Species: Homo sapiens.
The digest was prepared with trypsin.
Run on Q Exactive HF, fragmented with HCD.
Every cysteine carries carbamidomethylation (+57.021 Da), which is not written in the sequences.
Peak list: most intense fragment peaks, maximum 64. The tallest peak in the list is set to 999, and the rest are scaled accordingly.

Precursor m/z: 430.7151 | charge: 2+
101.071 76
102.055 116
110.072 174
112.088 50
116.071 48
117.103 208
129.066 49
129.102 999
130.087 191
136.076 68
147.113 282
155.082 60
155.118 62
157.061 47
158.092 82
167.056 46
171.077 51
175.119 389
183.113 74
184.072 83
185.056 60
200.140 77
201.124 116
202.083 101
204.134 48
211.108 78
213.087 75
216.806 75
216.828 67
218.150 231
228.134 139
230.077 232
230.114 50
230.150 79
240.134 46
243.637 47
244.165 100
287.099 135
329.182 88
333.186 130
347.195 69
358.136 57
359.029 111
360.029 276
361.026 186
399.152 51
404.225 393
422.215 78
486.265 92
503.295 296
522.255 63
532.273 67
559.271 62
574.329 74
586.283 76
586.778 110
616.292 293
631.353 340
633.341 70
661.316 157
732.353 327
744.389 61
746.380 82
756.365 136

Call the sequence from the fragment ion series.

Precursor record: m/z 430.7151 | charge 2+ | neutral mass 859.416 Da.

Stepping through the y ions from the C-terminus, beginning from water plus a proton (19.018):
y1 175.119: +156.101 = R
y3 333.186: +158.067 = a gap (could be A + S, or G + T, in either order)
y4 404.225: +71.039 = A
y5 503.295: +99.070 = V
y6 574.329: +71.034 = A
y7 631.353: +57.024 = G
y8 746.380: +115.027 = D
What remains between the final y ion and the whole peptide (MH+)? 114.04 = N

The b ladder begins at 1.007 (a proton) and is read from the N-terminus:
b2 230.077: +229.070 = a gap (could be D + N, in either order)
b3 287.099: +57.022 = G
b4 358.136: +71.037 = A

Sequence with mass gaps: NDGAVA(158.067 Da)R.

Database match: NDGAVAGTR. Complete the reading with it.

158.067: GT, 158.069 by calculation
Total: 859.415 Da calculated, 859.416 Da from the precursor.

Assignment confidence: 0.99
Matched peaks: y1 (175.119); y3 (333.186); y4 (404.225); y5 (503.295); y6 (574.329); y7 (631.353); y8 (746.380); b2 (230.077); b3 (287.099); b4 (358.136); y1-NH3 (158.092); y5-NH3 (486.265); y5-NH3 2+ (243.637); a2 (202.083); int(GAV) (228.134); int(AGT) (230.114); imm. R-NH3 (112.088)
Probable second peptide in the scan: KAEELDR/2 at m/z 430.73, with b2 (200.140); b3 (329.182); y4 (532.273); y5 (661.316); y6 (732.353)